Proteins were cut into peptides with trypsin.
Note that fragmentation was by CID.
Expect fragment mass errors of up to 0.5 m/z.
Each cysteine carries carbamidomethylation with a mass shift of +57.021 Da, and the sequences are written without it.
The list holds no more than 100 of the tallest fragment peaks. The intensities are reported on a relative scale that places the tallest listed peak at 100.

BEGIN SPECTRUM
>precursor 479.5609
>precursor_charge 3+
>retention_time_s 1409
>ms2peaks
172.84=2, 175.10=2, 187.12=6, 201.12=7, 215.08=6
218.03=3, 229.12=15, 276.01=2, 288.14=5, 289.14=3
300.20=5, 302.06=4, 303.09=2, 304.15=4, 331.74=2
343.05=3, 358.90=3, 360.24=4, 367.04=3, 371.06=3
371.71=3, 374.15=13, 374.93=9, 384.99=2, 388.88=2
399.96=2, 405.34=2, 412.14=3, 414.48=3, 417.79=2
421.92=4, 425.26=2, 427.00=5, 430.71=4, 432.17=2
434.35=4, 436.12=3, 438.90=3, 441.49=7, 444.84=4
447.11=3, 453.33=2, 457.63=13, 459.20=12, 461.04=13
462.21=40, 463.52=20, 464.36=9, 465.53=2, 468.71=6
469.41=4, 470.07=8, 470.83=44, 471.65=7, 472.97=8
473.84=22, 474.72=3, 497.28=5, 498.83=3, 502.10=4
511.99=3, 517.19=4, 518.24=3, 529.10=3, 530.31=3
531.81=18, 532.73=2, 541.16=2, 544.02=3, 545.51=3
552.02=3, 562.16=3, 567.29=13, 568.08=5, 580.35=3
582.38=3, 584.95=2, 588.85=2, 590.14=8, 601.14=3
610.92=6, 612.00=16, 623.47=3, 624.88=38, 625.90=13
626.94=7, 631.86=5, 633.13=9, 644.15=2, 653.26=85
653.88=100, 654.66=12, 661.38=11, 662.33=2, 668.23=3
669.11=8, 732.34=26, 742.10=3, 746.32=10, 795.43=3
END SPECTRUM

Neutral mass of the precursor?
By the relation M = (m/z − 1.00728) × 3, M is 1435.661 Da.

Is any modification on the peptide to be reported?
Nope.

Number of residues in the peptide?
Length: 13 residues.

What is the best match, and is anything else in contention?
- MGDASVEVTDEKR	99%

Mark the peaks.
653.26: y12^2 | 462.21: b5 | 624.88: y11^2 | 473.84: prec-H2O^3 | 531.81: y9^2 | 374.15: y6^2 | 567.29: y10^2 | 304.15: b3 | 432.17: y3 | 175.10: y1

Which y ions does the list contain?
y1, y3, y6, y9, y10, y11 and y12.

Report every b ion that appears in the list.
b3 and b5.

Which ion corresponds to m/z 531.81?
The peak at m/z 531.81 belongs to y9^2, i.e. the last 9 residues (SVEVTDEKR), charge 2+.